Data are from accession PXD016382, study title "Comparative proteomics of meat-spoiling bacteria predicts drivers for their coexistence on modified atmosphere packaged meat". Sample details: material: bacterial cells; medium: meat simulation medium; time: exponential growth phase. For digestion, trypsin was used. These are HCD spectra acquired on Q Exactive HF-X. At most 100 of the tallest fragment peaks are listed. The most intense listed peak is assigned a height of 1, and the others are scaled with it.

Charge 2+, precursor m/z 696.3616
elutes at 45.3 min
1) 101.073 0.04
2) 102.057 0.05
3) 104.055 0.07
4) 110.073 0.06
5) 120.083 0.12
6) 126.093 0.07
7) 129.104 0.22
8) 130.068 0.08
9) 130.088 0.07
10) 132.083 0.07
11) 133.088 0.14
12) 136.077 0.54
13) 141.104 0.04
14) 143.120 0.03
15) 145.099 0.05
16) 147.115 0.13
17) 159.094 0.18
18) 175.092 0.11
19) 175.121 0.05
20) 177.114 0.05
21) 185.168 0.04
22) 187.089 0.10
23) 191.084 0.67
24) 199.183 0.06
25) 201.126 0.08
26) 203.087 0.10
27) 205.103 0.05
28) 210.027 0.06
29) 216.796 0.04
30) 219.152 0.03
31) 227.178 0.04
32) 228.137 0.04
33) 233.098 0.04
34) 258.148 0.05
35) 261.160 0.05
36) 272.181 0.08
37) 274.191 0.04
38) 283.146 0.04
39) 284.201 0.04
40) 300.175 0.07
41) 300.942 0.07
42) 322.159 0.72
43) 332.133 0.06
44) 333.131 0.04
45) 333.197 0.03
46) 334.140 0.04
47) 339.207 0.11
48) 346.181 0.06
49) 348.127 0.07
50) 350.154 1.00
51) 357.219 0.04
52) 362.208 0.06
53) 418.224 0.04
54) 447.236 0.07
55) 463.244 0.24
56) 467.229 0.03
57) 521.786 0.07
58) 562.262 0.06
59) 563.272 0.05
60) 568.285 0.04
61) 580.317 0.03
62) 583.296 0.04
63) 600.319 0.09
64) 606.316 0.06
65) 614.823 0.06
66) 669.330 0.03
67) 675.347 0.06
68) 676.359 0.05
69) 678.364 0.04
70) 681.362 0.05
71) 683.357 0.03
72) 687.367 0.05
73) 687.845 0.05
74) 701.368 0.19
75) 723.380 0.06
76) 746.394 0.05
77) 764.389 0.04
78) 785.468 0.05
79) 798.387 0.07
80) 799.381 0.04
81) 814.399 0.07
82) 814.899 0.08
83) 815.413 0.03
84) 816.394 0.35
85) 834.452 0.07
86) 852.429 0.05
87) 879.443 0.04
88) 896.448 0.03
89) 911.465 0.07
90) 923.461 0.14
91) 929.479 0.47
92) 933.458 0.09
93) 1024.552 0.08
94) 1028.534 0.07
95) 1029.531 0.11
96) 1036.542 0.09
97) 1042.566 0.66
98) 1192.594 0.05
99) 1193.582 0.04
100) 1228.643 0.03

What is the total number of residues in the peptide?
11 residues in total.

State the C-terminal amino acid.
The residue is lysine (K).

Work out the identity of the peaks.
147.115 [y1], 261.160 [y2], 362.208 [y3], 600.319 [y5], 701.368 [y6], 816.394 [y7], 929.479 [y8], 1042.566 [y9], 521.786 [y9^2+], 1228.643 [y10], 614.823 [y10^2+], 350.154 [b2], 463.244 [b3], 129.104 [y1-H2O], 130.088 [y1-NH3], 583.296 [y5-NH3], 683.357 [y6-H2O], 798.387 [y7-H2O], 911.465 [y8-H2O], 1024.552 [y9-H2O], 606.316 [y10-NH3^2+], 322.159 [a2], 687.845 [parent-NH3^2+], 199.183 [int LI-CO], 227.178 [int LI], 272.181 [int WL-CO], 300.175 [int WL], 467.229 [int IDTH], 110.073 [immonium H], 136.077 [immonium Y], 159.094 [immonium W]

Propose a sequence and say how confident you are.
YWLIDTHTTNK
Estimated confidence: 0.99

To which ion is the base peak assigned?
Identity of m/z 350.154: b2 - the first 2 residues (YW), charge 1+.

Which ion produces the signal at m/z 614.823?
The m/z 614.823 peak is y10^2+, meaning the last 10 residues (WLIDTHTTNK), charge 2+.

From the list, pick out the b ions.
b2 and b3.